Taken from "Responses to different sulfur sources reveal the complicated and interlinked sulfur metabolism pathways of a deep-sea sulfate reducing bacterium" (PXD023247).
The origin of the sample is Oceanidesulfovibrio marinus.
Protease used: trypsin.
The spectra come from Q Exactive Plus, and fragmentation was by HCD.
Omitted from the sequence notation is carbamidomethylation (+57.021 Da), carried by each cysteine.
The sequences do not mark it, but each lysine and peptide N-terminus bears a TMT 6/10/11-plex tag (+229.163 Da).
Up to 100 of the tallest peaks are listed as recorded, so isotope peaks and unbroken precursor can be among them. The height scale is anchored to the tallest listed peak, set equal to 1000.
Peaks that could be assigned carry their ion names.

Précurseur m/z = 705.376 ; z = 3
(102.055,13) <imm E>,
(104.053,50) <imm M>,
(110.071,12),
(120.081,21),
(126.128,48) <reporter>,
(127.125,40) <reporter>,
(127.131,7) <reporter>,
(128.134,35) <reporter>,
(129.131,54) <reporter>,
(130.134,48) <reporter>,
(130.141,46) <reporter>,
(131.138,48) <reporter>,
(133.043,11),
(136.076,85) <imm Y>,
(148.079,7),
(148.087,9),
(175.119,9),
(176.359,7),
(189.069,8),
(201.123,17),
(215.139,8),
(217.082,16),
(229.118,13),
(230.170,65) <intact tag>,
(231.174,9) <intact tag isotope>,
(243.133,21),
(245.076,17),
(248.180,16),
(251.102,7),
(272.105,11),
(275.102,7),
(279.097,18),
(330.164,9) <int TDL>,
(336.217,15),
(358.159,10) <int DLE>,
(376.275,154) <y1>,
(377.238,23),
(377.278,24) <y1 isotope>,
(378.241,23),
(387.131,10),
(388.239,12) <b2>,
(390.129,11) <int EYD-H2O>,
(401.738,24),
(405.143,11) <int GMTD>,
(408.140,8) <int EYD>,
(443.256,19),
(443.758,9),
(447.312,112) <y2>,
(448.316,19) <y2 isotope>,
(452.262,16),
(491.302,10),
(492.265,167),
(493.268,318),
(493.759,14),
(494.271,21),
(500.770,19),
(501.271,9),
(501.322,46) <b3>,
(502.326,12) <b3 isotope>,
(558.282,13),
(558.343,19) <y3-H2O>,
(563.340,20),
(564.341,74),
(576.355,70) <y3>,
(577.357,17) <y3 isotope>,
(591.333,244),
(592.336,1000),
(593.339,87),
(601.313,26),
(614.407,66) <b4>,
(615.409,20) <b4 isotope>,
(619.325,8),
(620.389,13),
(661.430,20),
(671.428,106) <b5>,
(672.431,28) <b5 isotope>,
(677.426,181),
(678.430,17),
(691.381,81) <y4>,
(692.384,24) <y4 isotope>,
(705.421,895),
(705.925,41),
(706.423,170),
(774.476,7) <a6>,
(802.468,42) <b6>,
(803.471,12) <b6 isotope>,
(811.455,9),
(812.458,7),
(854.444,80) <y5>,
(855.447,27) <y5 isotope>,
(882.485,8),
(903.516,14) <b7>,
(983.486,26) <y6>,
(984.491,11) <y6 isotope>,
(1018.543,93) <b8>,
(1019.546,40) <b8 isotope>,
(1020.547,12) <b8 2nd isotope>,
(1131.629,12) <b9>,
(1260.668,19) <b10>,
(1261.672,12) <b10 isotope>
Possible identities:
#1 SALLGMTDLEYDEAK | very high, 99%
Chemical formula: C87[13C]8H154N18[15N]2O31S
Calculated mass: 2113.1019 Da
Organism: Oceanidesulfovibrio marinus
Observed mass: 2113.106 Da